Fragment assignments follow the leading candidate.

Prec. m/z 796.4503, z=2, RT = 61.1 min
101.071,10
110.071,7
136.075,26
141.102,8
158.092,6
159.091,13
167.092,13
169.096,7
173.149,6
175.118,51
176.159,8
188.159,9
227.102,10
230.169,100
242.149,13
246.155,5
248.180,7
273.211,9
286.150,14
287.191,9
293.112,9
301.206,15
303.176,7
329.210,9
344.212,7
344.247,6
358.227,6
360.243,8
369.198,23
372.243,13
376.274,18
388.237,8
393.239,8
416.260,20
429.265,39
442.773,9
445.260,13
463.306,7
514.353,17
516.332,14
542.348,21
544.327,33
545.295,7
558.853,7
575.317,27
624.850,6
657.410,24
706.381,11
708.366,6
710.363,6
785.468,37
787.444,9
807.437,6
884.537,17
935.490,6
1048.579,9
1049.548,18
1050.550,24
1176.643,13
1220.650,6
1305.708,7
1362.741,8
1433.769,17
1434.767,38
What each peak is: immonium Q 101.071, immonium Y 136.075, y1-NH3 158.092, y1 175.118, cleaved tag 230.169, y2-NH3 286.150, b1 287.191, y2 303.176, a2 360.243, b2 388.237, y3 416.260, b3 445.260, a4 516.332, b4 544.327, b5 657.410, y5 708.366, b6 785.468, precursor-H2O++ 787.444, y6 807.437, b7 884.537, y7 935.490, y8 1048.579, b9 1176.643, y11 1305.708
Match: [TMT6plex]-GTGVIQVYEIQR
Assignment confidence: 0.99
Monoisotopic mass: 1590.8932 Da
Precursor mass error: -4.5 ppm
Share of listed intensity explained: 48%
Backbone bonds with an ion: 10 of 11
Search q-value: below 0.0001
Order not fixed by the main ion series: Y8-E9

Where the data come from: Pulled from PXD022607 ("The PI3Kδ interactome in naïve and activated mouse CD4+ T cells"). The sample under study is from Mus musculus. Recorded for this sample: material: CD4+ T cell blasts; extract: streptavidin affinity purification; mixed: p110δ-AviTag vs control pull-down, unstimulated vs TCR-stimulated. Digestion enzyme: trypsin. Spectra were acquired by HCD fragmentation; the instrument was Q Exactive Plus.